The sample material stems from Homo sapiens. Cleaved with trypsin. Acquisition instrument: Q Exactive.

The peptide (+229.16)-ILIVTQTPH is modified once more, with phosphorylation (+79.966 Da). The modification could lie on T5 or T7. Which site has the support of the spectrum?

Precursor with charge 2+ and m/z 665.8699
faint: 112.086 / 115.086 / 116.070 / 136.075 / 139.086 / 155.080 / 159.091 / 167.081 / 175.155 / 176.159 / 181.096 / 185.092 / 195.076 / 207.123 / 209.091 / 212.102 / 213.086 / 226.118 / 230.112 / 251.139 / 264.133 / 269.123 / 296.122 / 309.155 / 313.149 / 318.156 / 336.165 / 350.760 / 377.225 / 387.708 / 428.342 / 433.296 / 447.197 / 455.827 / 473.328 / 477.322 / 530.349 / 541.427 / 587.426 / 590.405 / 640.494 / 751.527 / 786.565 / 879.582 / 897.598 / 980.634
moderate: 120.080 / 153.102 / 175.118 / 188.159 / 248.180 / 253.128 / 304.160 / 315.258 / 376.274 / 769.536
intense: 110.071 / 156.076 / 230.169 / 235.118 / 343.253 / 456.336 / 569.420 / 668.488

The site of modification is T7; the peptide is (+229.16)-ILIVTQT(+79.97)PH. Fits T7, not T5: b5 at 769.536 and b6 at 897.598.

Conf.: very high, 99%
Assignments: 156.076 y1 | 253.128 y2 | 343.253 b1 | 456.336 b2 | 569.420 b3 | 668.488 b4 | 769.536 b5 | 897.598 b6 | 235.118 y2-18 | 336.165 y3-98 | 751.527 b5-18 | 879.582 b6-18 | 980.634 b7-98 | 315.258 a1 | 428.342 a2 | 541.427 a3 | 640.494 a4 | 212.102 internal-TQ-18 | 230.112 internal-TQ | 110.071 immonium H | 230.169 tag ion